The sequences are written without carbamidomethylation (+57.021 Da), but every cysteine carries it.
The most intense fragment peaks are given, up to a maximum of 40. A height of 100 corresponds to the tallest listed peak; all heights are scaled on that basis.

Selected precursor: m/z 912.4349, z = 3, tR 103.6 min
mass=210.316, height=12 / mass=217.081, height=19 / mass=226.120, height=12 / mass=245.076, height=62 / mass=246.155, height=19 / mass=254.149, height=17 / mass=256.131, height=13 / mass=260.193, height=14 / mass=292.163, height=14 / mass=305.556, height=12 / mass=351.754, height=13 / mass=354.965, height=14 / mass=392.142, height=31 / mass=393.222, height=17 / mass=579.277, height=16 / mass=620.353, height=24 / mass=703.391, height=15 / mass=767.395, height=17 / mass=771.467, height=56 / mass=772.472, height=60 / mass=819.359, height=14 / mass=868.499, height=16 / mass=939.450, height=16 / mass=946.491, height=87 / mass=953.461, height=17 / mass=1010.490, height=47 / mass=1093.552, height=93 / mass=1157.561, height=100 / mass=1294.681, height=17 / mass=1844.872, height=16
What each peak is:
* 217.081 = a2
* 245.076 = b2
* 246.155 = y2
* 392.142 = b3
* 393.222 = y3
* 579.277 = y9++
* 620.353 = y5
* 703.391 = y6-CH4SO
* 767.395 = y6
* 946.491 = y8-CH4SO
* 953.461 = y7
* 1010.490 = y8
* 1093.552 = y9-CH4SO
* 1157.561 = y9
Assignment: DEFGQSTESAAAIASIFGWM[+15.9949]NLFAR (probable, 90%)
PTMs: oxidation on M20
Explained intensity: 64%
Cleavages seen: 9 of 24
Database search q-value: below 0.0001
Protein's organism: Phaeodactylum tricornutum
Order not fixed by the main ion series: D1-E2, G4-I16, N21-L22, A24-R25

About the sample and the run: The sample was obtained from Phaeodactylum tricornutum. Sample details: material: cells. The protease used was trypsin. Mass spectrometer: Q Exactive Plus.